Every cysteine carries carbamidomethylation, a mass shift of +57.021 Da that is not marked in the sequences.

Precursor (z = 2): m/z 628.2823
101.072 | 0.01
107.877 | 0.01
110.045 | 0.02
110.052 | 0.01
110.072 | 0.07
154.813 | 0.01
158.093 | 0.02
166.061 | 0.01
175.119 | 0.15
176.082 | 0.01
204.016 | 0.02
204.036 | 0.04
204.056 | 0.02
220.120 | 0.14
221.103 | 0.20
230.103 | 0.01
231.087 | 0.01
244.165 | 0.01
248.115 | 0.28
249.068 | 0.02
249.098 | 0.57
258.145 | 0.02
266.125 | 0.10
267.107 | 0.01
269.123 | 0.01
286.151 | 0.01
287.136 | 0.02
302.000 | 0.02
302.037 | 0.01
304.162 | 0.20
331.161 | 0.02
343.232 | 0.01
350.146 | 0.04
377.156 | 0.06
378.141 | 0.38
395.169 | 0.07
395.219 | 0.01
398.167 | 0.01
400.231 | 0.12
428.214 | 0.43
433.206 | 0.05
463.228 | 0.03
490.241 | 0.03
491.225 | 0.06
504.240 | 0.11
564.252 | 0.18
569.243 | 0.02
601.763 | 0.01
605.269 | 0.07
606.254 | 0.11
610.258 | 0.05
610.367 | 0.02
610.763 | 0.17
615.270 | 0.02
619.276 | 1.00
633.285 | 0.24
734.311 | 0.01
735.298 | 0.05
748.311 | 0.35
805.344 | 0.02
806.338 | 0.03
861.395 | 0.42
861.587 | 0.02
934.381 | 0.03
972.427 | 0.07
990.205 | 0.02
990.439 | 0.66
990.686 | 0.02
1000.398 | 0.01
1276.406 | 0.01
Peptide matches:
- QHELDEAEER - 0.99
PTMs: none
Precursor error: +1.9 ppm
Bonds covered: 9 of 9
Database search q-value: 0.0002
Measured neutral mass: 1254.550 Da
Explained peaks:
- 175.119: y1
- 304.162: y2
- 433.206: y3
- 504.240: y4
- 633.285: y5
- 748.311: y6
- 861.395: y7
- 990.439: y8
- 564.252: y9++
- 266.125: b2
- 395.169: b3
- 158.093: y1-NH3
- 286.151: y2-H2O
- 287.136: y2-NH3
- 615.270: y5-H2O
- 972.427: y8-H2O
- 248.115: b2-H2O
- 249.098: b2-NH3
- 377.156: b3-H2O
- 378.141: b3-NH3
- 490.241: b4-H2O
- 491.225: b4-NH3
- 605.269: b5-H2O
- 606.254: b5-NH3
- 734.311: b6-H2O
- 735.298: b6-NH3
- 805.344: b7-H2O
- 806.338: b7-NH3
- 101.072: a1
- 619.276: parent-H2O++
- 267.107: int(HE)
- 110.072: imm. H

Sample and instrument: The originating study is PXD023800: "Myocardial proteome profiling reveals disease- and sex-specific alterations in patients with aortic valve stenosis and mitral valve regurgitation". Origin (species): Homo sapiens. Proteins were subjected to digestion with trypsin. The peptide ions were fragmented by HCD.